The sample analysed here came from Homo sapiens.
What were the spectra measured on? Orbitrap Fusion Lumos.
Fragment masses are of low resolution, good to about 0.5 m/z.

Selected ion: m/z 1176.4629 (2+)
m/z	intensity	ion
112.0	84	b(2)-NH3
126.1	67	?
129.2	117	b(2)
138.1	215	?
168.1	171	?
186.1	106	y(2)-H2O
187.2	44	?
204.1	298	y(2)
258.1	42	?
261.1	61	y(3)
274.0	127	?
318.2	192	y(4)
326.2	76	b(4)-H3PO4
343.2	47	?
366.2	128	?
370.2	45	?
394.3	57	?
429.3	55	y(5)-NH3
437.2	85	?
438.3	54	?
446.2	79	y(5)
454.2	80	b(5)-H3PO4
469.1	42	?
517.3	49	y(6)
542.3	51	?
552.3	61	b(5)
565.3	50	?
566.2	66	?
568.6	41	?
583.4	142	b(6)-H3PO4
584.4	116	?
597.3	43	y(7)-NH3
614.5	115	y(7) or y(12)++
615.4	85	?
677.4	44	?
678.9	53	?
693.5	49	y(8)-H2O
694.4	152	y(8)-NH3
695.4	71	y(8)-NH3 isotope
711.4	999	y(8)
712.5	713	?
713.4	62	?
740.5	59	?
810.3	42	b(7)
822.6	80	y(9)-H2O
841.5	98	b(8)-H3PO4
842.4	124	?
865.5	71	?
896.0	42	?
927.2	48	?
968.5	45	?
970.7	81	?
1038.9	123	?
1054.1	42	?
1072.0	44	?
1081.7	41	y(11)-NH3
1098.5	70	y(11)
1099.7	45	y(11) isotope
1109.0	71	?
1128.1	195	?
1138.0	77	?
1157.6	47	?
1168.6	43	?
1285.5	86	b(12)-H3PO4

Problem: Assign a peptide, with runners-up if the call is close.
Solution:
  AGT(ph)NQEEEEGEEEEPPAQGGGK (prob. 0.99)

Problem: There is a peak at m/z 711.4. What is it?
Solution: The signal at m/z 711.4 corresponds to y(8), namely the last 8 residues (PPAQGGGK), charge 1+.